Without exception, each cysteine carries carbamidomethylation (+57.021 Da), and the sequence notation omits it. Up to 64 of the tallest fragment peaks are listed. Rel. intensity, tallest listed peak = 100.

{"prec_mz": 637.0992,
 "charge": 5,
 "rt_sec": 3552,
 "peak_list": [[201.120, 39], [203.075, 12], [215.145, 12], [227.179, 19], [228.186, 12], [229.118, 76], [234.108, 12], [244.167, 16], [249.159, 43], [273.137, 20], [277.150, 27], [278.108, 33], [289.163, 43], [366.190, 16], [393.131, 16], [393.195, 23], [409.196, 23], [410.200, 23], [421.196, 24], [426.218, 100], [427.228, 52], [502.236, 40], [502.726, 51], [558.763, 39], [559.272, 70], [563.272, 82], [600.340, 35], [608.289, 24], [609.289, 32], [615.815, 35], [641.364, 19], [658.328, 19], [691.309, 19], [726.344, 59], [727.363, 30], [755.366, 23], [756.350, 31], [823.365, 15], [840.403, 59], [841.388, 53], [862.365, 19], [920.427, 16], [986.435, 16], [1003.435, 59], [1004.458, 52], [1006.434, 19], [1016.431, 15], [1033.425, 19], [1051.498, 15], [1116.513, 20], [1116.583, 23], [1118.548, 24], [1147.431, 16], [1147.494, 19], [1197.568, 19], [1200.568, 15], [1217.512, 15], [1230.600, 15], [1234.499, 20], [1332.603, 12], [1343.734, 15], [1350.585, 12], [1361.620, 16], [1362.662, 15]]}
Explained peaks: y3 +GGR 289.163, y4 +H 426.218, y5 +H 563.272, y6 +Y 726.344, y7 +N 840.403, y8 +Y 1003.435, y8++ 502.236, y9 +L 1116.513, y9++ 558.763, b2 +VE 229.118, b11 1197.568, y4-NH3 409.196, y7-NH3 823.365, y8-NH3 986.435, y24-NH3++ 1361.620, b6-H2O 609.289, a2 201.120
Possible identities:
  VEVDPSTHGQFYGGDSYIILYNYHHGGR (prob. 0.90)
Calculated mass: 3180.4690 Da
Mass error: -2.9 ppm
Matched intensity: 40%
Neutral mass: 3180.460 Da
Stretches of unproven order: V1-E2, V3-F11, Y12-I19, G26-R28

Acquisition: The origin of the sample is Oncorhynchus mykiss. Proteins were digested with trypsin. Source instrument: TripleTOF 5600.